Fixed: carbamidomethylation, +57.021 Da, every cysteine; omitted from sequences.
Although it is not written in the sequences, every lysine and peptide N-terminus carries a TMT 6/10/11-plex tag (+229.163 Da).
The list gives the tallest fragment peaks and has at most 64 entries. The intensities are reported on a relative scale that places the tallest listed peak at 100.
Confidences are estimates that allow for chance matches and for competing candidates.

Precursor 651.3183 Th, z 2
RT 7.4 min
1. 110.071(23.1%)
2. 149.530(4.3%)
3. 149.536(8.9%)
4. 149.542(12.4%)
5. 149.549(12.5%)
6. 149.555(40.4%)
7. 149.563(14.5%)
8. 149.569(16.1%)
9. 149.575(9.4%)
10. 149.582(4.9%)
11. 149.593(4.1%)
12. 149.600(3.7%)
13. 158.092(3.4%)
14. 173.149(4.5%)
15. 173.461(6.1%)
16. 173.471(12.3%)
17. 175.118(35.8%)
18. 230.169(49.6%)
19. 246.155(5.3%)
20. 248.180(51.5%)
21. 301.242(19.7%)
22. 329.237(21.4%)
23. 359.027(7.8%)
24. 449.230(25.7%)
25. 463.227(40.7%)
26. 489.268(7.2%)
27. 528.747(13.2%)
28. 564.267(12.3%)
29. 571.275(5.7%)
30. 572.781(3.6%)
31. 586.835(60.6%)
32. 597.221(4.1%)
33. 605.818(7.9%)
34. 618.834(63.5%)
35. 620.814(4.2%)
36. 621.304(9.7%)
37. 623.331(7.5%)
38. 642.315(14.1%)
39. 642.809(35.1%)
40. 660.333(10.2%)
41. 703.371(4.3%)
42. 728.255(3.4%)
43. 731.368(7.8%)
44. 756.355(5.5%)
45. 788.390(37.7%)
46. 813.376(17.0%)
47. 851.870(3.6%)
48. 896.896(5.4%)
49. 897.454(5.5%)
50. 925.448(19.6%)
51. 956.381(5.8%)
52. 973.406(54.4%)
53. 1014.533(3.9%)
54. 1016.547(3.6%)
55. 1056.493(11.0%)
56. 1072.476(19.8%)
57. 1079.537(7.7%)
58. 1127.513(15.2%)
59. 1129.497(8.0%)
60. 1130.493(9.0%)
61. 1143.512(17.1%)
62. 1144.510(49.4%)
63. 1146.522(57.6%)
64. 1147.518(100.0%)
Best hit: VCGNAGHMAR, 0.90
Modified residues: only the fixed ones | Monoisotopic mass: 1300.6331 Da | Error: -8.5 ppm | Intensity explained: 40% | Backbone bonds with an ion: 9 of 9 | Protein: Branchpoint-bridging protein (CTHT_0068240, G0SH06) | Species: Chaetomium thermophilum | Precursor neutral mass: 1300.622 Da | Order not shown by the fragments: none
Fragment assignments: y1 at 175.12, y2 at 246.16, y5 at 571.28, y6 at 642.32, y7 at 756.36, y8 at 813.38, y9 at 973.41, b1 at 329.24, b2 at 489.27, b4 at 660.33, b5 at 731.37, b6 at 788.39, b7 at 925.45, b7 2+ at 463.23, b8 at 1056.49, b8 2+ at 528.75, b9 2+ at 564.27, y1-NH3 at 158.09, y9-NH3 at 956.38, a1 at 301.24, a5 at 703.37, a7 at 897.45, prec-NH3 2+ at 642.81, Imm-H at 110.07, tag ion at 230.17

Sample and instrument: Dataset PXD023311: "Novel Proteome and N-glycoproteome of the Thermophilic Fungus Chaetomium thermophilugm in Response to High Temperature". Sample from Thermochaetoides thermophila. Experimental condition: strain: CGMCC 3.17990; material: mycelium; medium: CCM medium; time: 3 days growth; temperature: 30, 50 and 55 °C mixed in one TMT set; fraction: 14. Cleaved with trypsin. Peptides were fragmented with HCD and the spectra were recorded on Q Exactive Plus.